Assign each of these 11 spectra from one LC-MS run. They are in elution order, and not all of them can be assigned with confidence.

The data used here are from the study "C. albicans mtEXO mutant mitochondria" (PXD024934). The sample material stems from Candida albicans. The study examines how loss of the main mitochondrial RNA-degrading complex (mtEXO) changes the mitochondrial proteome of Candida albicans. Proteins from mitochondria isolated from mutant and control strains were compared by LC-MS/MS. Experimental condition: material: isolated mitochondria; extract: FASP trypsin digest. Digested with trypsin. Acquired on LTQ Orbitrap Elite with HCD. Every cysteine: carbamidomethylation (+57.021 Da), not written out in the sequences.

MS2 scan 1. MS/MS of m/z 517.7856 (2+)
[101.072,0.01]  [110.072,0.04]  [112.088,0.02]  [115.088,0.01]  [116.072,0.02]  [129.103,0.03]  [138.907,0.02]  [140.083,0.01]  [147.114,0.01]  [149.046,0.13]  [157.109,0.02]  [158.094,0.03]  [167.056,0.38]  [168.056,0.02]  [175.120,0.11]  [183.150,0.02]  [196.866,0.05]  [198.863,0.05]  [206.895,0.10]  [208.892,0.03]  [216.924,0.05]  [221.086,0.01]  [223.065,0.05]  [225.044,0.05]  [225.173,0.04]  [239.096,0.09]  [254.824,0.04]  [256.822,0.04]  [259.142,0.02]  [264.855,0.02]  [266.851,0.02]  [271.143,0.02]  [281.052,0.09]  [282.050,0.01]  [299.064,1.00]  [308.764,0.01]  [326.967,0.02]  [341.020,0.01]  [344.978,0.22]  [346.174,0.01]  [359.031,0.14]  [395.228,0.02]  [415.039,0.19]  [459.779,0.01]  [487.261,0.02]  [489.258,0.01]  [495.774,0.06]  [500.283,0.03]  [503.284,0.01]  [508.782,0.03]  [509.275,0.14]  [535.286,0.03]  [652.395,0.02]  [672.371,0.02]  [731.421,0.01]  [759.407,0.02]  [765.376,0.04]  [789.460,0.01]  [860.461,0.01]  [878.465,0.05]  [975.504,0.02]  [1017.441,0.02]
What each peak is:
  175.120 y_1
  535.286 y_5
  765.376 y_7
  878.465 y_8
  500.283 b_4
  672.371 b_6
  759.407 b_7
  860.461 b_8
  157.109 y_1-18
  158.094 y_1-17
  259.142 y_2-17
  346.174 y_3-17
  508.782 parent-18^2
  509.275 parent-17^2
  112.088 imm(R-17)
Shortlist:
1) RITETASTR (highly likely, 90%)
PTMs: none
Theoretical neutral mass: 1033.5516 Da
From protein: homoisocitrate dehydrogenase (LYS12, Q5A9D9)

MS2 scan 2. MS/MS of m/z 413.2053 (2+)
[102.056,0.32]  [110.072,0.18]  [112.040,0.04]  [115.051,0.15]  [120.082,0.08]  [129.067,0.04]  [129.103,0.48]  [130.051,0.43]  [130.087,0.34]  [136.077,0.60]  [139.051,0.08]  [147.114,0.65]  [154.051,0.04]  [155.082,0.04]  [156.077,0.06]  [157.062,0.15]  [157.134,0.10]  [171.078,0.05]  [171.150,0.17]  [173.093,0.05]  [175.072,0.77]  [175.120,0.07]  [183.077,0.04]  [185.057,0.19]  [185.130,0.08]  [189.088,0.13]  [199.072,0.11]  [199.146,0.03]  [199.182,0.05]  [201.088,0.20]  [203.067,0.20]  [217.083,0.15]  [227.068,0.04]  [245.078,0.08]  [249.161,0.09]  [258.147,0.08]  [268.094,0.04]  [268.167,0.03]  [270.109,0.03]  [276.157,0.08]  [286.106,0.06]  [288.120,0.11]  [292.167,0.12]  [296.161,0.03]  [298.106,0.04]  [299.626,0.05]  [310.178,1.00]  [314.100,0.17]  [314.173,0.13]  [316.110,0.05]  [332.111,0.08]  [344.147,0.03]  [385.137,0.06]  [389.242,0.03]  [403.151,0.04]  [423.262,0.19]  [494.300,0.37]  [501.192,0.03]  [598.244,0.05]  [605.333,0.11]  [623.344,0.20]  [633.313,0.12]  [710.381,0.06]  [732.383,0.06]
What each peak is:
  147.114 y_1
  310.178 y_2
  423.262 y_3
  494.300 y_4
  623.344 y_5
  710.381 y_6
  203.067 b_2
  332.111 b_3
  403.151 b_4
  129.103 y_1-18
  130.087 y_1-17
  292.167 y_2-18
  605.333 y_5-18
  185.057 b_2-18
  314.100 b_3-18
  385.137 b_4-18
  175.072 a_2
  157.134 int AI-28
  173.093 int EA-28
  183.077 int EA-18
  185.130 int AI
  189.088 int SE-28
  199.072 int SE-18
  201.088 int EA
  217.083 int SE
  270.109 int SEA-18
  288.120 int SEA
  296.161 int EAI-18
  314.173 int EAI
  102.056 imm(E)
  136.077 imm(Y)
Shortlist:
1) DSEAIYK (almost certain, 99%)
PTMs: none
Theoretical neutral mass: 824.3916 Da
From protein: NADH-ubiquinone oxidoreductase 78 kDa subunit, mitochondrial (CAALFM_CR10140WA, A0A1D8PU51)

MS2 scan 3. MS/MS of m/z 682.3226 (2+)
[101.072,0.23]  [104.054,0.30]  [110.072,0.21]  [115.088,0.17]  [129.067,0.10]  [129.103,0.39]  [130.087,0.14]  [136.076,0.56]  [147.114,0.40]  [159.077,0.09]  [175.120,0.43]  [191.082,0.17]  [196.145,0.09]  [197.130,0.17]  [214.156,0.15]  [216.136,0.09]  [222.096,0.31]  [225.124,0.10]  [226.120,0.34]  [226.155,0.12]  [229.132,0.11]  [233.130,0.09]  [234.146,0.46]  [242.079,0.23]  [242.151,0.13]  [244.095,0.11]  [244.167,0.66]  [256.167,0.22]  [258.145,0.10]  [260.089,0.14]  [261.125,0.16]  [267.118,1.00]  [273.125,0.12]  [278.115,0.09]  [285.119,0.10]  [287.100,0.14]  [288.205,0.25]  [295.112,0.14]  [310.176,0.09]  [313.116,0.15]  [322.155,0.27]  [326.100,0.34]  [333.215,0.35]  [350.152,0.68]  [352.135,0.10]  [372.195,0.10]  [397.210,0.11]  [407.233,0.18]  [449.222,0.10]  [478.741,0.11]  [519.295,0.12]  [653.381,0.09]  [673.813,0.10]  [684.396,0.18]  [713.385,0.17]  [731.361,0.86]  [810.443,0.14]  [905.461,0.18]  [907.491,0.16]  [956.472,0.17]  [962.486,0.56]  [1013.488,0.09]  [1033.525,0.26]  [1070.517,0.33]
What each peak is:
  175.120 y_1
  905.461 y_8
  962.486 y_9
  1033.525 y_10
  260.089 b_3
  242.079 b_3-18
  313.116 b_4-18
  673.813 parent-17^2
  101.072 imm(Q)
Shortlist:
1) GDSAAGGGQQNFVR (highly likely, 90%)
PTMs: none
Theoretical neutral mass: 1362.6276 Da
From protein: Vacuolar transporter chaperone complex subunit 4 (VTC4, Q59PH5)

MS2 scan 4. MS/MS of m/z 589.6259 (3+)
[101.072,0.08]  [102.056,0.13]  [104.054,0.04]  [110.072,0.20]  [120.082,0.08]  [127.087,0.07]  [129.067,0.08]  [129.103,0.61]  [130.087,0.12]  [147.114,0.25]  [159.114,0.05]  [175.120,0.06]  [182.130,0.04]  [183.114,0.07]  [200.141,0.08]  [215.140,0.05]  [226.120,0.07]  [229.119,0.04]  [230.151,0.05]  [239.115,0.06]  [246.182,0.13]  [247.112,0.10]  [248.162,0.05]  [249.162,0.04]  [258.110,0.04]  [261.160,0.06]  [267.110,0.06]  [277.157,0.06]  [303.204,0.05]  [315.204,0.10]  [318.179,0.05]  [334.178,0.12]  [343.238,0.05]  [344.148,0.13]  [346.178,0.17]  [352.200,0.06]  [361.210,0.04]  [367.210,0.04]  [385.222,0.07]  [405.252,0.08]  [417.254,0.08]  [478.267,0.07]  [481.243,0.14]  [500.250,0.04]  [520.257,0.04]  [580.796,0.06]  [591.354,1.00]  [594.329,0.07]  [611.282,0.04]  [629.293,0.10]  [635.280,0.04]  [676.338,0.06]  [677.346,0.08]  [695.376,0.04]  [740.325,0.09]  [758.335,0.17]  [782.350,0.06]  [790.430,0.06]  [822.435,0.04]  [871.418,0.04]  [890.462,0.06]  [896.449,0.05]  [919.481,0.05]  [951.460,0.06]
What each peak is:
  147.114 y_1
  248.162 y_2
  385.222 y_3
  500.250 y_4
  629.293 y_5
  758.335 y_6
  871.418 y_7
  215.140 b_2
  352.200 b_3
  481.243 b_4
  594.329 b_5
  695.376 b_6
  896.449 b_8
  129.103 y_1-18
  130.087 y_1-17
  230.151 y_2-18
  367.210 y_3-18
  611.282 y_5-18
  740.325 y_6-18
  102.056 imm(E)
  110.072 imm(H)
Shortlist:
1) LTHEITSNIEEDHTK (almost certain, 99%)
PTMs: none
Theoretical neutral mass: 1765.8483 Da
From protein: Mitochondrial 37S ribosomal protein MRPS17 (CAALFM_C400660WA, Q59SJ6)

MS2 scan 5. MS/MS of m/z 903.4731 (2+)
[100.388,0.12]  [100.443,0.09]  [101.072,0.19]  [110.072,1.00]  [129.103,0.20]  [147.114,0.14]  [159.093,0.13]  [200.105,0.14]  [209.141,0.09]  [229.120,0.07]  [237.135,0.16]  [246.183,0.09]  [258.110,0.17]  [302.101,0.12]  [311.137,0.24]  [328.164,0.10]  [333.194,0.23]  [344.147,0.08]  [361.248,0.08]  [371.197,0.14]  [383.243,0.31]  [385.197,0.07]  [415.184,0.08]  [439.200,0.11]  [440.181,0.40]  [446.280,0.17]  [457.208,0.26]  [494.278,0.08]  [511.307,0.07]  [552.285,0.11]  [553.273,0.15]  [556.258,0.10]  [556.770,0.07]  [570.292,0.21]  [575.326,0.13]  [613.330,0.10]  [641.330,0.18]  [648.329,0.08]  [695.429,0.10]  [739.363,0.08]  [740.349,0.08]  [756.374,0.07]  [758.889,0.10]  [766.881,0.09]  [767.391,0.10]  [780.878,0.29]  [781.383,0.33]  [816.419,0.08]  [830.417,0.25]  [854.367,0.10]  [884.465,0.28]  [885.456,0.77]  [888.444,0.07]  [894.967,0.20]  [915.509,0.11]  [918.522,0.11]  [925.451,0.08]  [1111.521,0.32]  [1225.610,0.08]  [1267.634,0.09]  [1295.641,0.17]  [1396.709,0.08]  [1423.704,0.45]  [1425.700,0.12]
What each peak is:
  147.114 y_1
  246.183 y_2
  383.243 y_3
  511.307 y_4
  695.429 y_6
  385.197 b_3
  925.451 b_8
  1111.521 b_10
  556.258 b_10^2
  1295.641 b_12
  648.329 b_12^2
  1423.704 b_13
  780.878 b_14^2
  830.417 b_15^2
  129.103 y_1-18
  494.278 y_4-17
  894.967 parent-17^2
  371.197 int ADIA
  101.072 imm(Q)
  110.072 imm(H)
  781.383 b_14^2 isotope
Shortlist:
1) NNRPTVNEADIAQHVK (highly likely, 90%)
PTMs: none
Theoretical neutral mass: 1804.9180 Da
From protein: Vacuolar protein sorting-associated protein 4 (VPS4, Q5AG40)

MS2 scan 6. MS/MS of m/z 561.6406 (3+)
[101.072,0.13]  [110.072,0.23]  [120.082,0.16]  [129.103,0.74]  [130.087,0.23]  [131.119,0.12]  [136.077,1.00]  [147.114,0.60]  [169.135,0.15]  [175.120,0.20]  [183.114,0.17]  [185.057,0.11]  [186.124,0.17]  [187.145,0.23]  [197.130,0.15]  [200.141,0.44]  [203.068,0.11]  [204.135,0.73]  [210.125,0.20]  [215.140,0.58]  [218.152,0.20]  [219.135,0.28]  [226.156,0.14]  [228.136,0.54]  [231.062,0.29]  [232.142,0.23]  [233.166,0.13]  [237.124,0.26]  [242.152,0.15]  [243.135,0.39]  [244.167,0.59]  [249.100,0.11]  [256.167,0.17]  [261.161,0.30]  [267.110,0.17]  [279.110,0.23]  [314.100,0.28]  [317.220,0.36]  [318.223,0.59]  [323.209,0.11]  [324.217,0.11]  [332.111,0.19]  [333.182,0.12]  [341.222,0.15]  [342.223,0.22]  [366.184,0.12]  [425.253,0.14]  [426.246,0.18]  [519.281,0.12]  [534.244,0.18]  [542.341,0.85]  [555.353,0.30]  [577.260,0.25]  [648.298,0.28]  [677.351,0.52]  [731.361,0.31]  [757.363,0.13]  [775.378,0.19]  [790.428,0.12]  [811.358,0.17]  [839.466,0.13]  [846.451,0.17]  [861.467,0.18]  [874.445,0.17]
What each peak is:
  147.114 y_1
  731.361 y_7
  366.184 y_7^2
  839.466 b_9
  129.103 y_1-18
  130.087 y_1-17
Shortlist:
1) LGDASKPVALPSGDEVK (about even, 60%)
Probable second peptide in the scan: DDTISASVDAK (2+, m/z 561.27): y_2 218.152, b_2 231.062, b_3 332.111, y_5 519.281, y_7 677.351, y_8 790.428

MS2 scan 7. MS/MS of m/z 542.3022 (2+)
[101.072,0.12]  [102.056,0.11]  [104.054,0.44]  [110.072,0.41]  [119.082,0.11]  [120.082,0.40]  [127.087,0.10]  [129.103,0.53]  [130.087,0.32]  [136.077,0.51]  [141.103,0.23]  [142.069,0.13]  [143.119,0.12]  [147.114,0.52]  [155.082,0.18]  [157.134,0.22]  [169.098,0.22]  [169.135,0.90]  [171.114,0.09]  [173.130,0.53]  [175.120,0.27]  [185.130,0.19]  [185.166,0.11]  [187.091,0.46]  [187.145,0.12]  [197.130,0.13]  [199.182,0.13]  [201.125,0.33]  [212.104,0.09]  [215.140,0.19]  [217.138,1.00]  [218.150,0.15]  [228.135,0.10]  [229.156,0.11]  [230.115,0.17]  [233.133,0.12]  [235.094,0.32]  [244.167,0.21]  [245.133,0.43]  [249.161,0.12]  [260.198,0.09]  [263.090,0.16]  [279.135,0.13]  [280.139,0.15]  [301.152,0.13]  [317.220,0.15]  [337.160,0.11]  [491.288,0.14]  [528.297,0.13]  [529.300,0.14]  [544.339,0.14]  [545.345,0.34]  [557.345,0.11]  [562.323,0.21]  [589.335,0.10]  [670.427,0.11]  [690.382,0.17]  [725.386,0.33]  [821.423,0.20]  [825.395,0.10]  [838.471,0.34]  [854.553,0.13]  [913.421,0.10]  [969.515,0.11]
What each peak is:
  147.114 y_1
  218.150 y_2
  317.220 y_3
  491.288 y_5
  562.323 y_6
  725.386 y_7
  838.471 y_8
  969.515 y_9
  245.133 b_2
  129.103 y_1-18
  130.087 y_1-17
  201.125 y_2-17
  217.138 a_2
  104.054 imm(M)
  136.077 imm(Y)
Shortlist:
1) IMLYASSVAK selected as M+1 (highly likely, 90%)
PTMs: none
Theoretical neutral mass: 1081.5842 Da

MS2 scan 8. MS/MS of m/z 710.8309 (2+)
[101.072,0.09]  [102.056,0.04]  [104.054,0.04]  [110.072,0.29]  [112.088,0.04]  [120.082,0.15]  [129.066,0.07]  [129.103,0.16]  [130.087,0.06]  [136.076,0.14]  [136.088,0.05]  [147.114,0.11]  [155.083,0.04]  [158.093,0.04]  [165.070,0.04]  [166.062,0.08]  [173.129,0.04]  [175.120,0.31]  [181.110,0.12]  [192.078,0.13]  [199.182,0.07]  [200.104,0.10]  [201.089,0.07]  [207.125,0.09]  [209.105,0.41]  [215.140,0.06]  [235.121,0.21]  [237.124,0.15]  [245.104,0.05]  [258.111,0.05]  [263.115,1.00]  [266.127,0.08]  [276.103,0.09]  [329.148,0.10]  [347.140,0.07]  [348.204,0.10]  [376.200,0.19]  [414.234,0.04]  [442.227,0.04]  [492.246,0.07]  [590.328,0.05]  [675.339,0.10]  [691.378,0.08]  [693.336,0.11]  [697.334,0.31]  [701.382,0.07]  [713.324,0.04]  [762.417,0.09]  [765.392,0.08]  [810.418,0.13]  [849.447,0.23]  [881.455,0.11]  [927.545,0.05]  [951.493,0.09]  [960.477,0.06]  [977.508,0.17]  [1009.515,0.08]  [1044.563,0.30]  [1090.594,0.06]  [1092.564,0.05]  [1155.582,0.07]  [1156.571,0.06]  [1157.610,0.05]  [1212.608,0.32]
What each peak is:
  175.120 y_1
  697.334 y_5
  810.418 y_6
  881.455 y_7
  1009.515 y_8
  158.093 y_1-17
  237.124 a_2
  101.072 imm(Q)
  104.054 imm(M)
  112.088 imm(R-17)
  120.082 imm(F)
  136.076 imm(Y)
Shortlist:
1) TYM(+15.99)QALPYFDR (highly likely, 90%)
PTMs: oxidation on M3
Theoretical neutral mass: 1419.6493 Da
From protein: Nuc2p (NUC2, Q5AH07)
Probable second peptide in the scan: AGAELQSATSAAVSR (2+, m/z 709.87): b_2 129.066, b_3 200.104, b_4 329.148, y_6 590.328, y_7 691.378, y_8 762.417, y_9 849.447, y_10 977.508, y_11 1090.594

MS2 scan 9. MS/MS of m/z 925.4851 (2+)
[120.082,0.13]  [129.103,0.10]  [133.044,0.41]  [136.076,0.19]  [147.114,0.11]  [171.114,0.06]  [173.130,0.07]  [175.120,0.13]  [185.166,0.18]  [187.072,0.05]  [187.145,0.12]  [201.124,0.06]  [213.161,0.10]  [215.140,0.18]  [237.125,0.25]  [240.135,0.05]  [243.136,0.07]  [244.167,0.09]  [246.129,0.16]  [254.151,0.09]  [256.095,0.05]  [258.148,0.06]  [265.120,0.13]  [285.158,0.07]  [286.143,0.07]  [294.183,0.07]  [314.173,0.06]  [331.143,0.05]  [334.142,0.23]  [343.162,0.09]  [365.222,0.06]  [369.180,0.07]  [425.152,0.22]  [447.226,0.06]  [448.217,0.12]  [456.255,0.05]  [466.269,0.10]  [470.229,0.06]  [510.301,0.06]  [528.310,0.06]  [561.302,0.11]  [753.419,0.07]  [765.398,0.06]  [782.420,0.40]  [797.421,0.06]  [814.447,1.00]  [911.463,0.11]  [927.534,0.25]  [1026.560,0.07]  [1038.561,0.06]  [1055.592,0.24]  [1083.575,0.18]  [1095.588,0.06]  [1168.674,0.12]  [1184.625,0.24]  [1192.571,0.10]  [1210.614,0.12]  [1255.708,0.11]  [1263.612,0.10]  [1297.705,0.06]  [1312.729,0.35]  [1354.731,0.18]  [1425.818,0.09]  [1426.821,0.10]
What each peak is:
  175.120 y_1
  448.217 y_4
  561.302 y_5
  814.447 y_8
  927.534 y_9
  1055.592 y_10
  1168.674 y_11
  1255.708 y_12
  1312.729 y_13
  1425.818 y_14
  265.120 b_2
  425.152 b_3
  797.421 y_8-17
  1038.561 y_10-17
  237.125 a_2
  171.114 int IG
  173.130 int SL-28
  185.166 int VI-28
  201.124 int SL
  213.161 int VI
  240.135 int IGS-18
  254.151 int PGV
  258.148 int IGS
  331.143 int CIG
  133.044 imm(C(cam))
  136.076 imm(Y)
  1426.821 y_14 isotope
Shortlist:
1) TYCIGSLQIPGVIGSER (almost certain, 99%)
PTMs: only the fixed ones
Theoretical neutral mass: 1848.9404 Da
From protein: Skg3/CAF120-like PH-like domain-containing protein (CAALFM_C203020CA, Q5A0L2)

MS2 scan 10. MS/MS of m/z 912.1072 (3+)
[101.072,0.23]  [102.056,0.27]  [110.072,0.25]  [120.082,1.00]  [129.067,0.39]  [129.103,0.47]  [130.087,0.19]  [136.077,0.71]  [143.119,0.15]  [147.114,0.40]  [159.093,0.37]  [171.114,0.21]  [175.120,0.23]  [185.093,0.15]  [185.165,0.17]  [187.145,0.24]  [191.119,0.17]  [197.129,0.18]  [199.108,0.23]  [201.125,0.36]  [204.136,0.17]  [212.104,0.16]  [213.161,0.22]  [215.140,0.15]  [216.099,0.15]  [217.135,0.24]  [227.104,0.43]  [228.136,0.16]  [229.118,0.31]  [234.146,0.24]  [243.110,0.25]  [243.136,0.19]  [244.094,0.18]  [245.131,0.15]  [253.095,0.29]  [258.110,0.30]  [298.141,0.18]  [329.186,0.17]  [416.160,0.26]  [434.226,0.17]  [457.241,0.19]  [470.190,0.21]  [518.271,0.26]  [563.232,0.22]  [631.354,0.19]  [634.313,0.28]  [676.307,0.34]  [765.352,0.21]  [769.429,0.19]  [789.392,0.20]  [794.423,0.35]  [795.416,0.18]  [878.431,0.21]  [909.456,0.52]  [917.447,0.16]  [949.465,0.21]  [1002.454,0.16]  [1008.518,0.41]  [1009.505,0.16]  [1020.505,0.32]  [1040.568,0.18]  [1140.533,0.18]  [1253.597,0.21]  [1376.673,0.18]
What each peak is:
  147.114 y_1
  234.146 y_2
  434.226 y_4
  634.313 y_6
  765.352 y_7
  878.431 y_8
  949.465 y_9
  1020.505 y_10
  1376.673 y_14
  253.095 b_2
  416.160 b_3
  563.232 b_4
  676.307 b_5
  789.392 b_6
  917.447 b_8
  129.103 y_1-18
  130.087 y_1-17
  244.094 int AGD
  258.110 int EAG
  298.141 int PEA
  470.190 int PEAGD
  102.056 imm(E)
  110.072 imm(H)
  120.082 imm(F)
  136.077 imm(Y)
Shortlist:
1) DHYFIIGATNPEAGDLAALMAEAESK (almost certain, 99%)
PTMs: none
Theoretical neutral mass: 2733.2956 Da
From protein: Isocitrate lyase (ICL1, Q9P8Q7)

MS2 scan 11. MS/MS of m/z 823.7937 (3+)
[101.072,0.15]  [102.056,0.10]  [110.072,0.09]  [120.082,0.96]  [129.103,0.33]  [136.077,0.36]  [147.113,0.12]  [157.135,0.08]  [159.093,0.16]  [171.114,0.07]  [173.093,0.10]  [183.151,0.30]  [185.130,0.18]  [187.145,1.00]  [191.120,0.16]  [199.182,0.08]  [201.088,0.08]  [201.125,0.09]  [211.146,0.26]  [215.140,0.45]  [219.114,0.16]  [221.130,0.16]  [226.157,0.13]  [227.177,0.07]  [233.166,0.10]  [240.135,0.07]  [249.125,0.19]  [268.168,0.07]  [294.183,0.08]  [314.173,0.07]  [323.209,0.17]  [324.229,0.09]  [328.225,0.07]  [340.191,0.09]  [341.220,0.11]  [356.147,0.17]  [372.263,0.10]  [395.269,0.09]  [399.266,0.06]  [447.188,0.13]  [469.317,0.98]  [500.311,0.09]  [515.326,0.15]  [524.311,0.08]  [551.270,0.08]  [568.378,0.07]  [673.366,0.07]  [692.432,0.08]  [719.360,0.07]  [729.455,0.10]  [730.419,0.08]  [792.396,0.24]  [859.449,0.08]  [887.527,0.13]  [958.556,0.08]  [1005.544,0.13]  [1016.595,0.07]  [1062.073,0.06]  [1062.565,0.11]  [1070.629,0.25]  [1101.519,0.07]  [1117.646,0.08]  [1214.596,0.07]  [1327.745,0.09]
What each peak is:
  147.113 y_1
  515.326 y_5
  729.455 y_7
  887.527 y_9
  958.556 y_10
  1101.519 b_11
  551.270 b_11^2
  1214.596 b_12
  129.103 y_1-18
  201.125 y_4-17^2
  101.072 imm(Q)
Shortlist:
1) NKDVQTAASDALLAIASAITPTAVK (highly likely, 90%)
PTMs: none
Theoretical neutral mass: 2468.3486 Da
From protein: Elongation factor 3 (CEF3, P25997)